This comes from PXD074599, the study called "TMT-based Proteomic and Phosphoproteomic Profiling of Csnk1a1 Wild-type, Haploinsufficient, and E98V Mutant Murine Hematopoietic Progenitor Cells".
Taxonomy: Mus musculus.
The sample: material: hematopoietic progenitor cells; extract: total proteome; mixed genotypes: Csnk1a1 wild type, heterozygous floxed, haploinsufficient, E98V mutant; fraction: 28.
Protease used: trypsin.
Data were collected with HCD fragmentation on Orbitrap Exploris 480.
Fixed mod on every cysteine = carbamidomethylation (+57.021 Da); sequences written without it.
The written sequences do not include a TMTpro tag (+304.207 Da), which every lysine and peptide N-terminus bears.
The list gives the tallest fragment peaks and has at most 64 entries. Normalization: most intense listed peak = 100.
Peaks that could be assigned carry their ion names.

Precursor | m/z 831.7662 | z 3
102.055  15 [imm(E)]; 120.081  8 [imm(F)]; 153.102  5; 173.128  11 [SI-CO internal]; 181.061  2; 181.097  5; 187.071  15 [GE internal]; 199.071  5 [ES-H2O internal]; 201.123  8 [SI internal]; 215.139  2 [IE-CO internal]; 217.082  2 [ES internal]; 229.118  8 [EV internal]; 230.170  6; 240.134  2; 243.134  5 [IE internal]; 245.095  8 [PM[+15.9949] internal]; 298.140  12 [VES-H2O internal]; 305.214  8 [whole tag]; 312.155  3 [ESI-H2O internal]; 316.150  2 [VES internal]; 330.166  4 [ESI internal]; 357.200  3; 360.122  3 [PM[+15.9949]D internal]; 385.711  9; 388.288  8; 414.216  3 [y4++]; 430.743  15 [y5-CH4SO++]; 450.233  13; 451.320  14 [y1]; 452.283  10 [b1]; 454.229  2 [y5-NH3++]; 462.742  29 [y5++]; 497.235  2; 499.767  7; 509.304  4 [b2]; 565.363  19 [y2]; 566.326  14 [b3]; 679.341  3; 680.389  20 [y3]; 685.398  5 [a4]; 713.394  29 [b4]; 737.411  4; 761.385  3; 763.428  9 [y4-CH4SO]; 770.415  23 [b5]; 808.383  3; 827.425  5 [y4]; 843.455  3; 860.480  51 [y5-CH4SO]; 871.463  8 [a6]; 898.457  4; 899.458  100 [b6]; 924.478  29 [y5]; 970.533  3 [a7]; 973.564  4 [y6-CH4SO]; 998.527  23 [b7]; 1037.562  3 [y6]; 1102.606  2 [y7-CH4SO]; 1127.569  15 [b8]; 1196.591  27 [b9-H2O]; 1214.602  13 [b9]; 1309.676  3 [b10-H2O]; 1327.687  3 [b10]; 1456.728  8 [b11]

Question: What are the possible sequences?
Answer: FGGFGEVESIELPM[+15.9949]DNK
Chance of being right: 99%
Lower-ranked matches: none found

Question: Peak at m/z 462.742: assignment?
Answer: The m/z 462.742 peak is y5++, meaning the last 5 residues (PMDNK), charge 2+.

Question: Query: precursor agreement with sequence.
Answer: m/z (calc) = 831.7658; error = +0.5 ppm.

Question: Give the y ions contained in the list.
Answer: y1, y2, y3, y4, y5 and y6.

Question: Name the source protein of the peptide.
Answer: Heterogeneous nuclear ribonucleoprotein D0 (Hnrnpd, Q60668), residues 202 to 218.